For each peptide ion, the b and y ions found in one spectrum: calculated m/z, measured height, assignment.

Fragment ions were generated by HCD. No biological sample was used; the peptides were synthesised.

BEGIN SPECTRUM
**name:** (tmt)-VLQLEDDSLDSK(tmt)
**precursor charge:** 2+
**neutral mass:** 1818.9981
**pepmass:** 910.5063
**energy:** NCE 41
329.2386 [1000] "b1"
376.2757 [230] "y1"
442.3227 [570] "b2"
463.3078 [940] "y2"
570.3813 [620] "b3"
578.3347 [180] "y3"
683.4653 [140] "b4"
691.4188 [70] "y4"
778.4508 [220] "y5"
812.5079 [80] "b5"
893.4777 [110] "y6"
927.5349 [100] "b6"
1008.5047 [70] "y7"
1042.5618 [130] "b7"
1129.5939 [40] "b8"
1137.5472 [60] "y8"
1250.6313 [40] "y9"
1357.7048 [50] "b10"
1491.7739 [30] "y11"
END SPECTRUM

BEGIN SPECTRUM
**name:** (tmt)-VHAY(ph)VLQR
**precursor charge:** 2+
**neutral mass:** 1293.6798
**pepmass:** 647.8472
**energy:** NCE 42
175.1190 [830] "y1"
303.1775 [270] "y2"
329.2386 [620] "b1"
390.6858 [1000] "b4++"
416.2616 [120] "y3"
440.2200 [130] "b5++"
466.2975 [460] "b2"
483.7315 [90] "y7++"
515.3300 [70] "y4"
537.3347 [380] "b3"
758.3597 [90] "y5"
780.3643 [250] "b4"
829.3968 [230] "y6"
879.4327 [130] "b5"
966.4557 [230] "y7"
992.5168 [60] "b6"
END SPECTRUM

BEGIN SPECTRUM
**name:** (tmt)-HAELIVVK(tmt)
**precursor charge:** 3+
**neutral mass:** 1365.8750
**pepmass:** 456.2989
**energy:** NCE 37
184.1182 [30] "b1++"
219.6367 [50] "b2++"
284.1581 [400] "b3++"
340.7001 [270] "b4++"
367.2291 [260] "b1"
376.2757 [710] "y1"
438.2662 [190] "b2"
475.3441 [860] "y2"
567.3088 [1000] "b3"
574.4125 [570] "y3"
680.3929 [670] "b4"
687.4966 [70] "y4"
793.4769 [140] "b5"
892.5453 [10] "b6"
END SPECTRUM

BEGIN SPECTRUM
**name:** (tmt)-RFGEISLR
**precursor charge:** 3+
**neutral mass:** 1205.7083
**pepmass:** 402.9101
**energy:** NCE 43
175.1190 [1000] "y1"
193.6393 [210] "b1++"
244.6632 [50] "y4++"
288.2030 [150] "y2"
295.6842 [70] "b3++"
360.2055 [780] "b4++"
375.2350 [700] "y3"
386.2713 [30] "b1"
416.7476 [100] "b5++"
460.2636 [100] "b6++"
488.3191 [450] "y4"
590.3612 [30] "b3"
617.3617 [50] "y5"
674.3832 [270] "y6"
719.4038 [110] "b4"
821.4516 [110] "y7"
832.4879 [20] "b5"
END SPECTRUM

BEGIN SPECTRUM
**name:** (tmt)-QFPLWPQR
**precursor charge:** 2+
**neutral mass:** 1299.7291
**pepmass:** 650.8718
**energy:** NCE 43
175.1190 [570] "y1"
303.1775 [30] "y2"
358.2288 [1000] "b1"
400.2303 [380] "y3"
505.2972 [640] "b2"
586.3096 [110] "y4"
602.3500 [120] "b3"
699.3937 [40] "y5"
715.4340 [340] "b4"
796.4464 [220] "y6"
901.5134 [50] "b5"
943.5148 [100] "y7"
END SPECTRUM

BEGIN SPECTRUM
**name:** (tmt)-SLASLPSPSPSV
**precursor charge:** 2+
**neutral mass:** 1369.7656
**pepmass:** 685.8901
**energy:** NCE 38
205.1183 [160] "y2"
302.1711 [1000] "y3"
317.2022 [110] "b1"
389.2031 [70] "y4"
430.2863 [160] "b2"
486.2558 [130] "y5"
501.3234 [300] "b3"
588.3555 [860] "b4"
670.3406 [40] "y7"
701.4395 [790] "b5"
798.4922 [70] "b6"
885.5243 [270] "b7"
1054.5779 [20] "y11"
1069.6091 [90] "b9"
END SPECTRUM

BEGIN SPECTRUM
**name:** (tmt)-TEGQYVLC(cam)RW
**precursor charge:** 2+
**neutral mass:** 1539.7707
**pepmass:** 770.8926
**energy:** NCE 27
205.0972 [60] "y1"
331.2179 [230] "b1"
361.1983 [80] "y2"
460.2605 [490] "b2"
517.2819 [100] "b3"
521.2289 [90] "y3"
634.3130 [150] "y4"
645.3405 [330] "b4"
668.8477 [1000] "b9++"
733.3814 [120] "y5"
808.4039 [560] "b5"
896.4447 [210] "y6"
907.4723 [930] "b6"
1020.5563 [690] "b7"
1024.5033 [80] "y7"
1081.5248 [740] "y8"
1180.5870 [260] "b8"
1210.5674 [350] "y9"
END SPECTRUM

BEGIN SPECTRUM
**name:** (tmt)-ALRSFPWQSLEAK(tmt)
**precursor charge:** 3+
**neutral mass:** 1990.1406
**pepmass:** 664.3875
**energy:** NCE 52
285.6999 [604] "b3++"
301.2073 [1000] "b1"
329.2159 [177] "b4++"
376.2757 [583] "y1"
402.7501 [104] "b5++"
414.2914 [500] "b2"
447.3128 [562] "y2"
451.2765 [208] "b6++"
544.3162 [73] "b7++"
570.3925 [104] "b3"
576.3555 [208] "y3"
608.3455 [73] "b8++"
651.8615 [31] "b9++"
657.4245 [52] "b4"
689.4395 [62] "y4"
804.4929 [31] "b5"
901.5457 [31] "b6"
904.5301 [42] "y6"
1087.6250 [31] "b7"
END SPECTRUM

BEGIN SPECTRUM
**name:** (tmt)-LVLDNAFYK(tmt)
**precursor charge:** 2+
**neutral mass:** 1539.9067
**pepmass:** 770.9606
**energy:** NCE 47
343.2543 [1000] "b1"
376.2757 [280] "y1"
442.3227 [450] "b2"
539.3391 [190] "y2"
555.4067 [100] "b3"
670.4337 [320] "b4"
686.4075 [90] "y3"
757.4446 [40] "y4"
784.4766 [170] "b5"
855.5137 [60] "b6"
871.4875 [30] "y5"
END SPECTRUM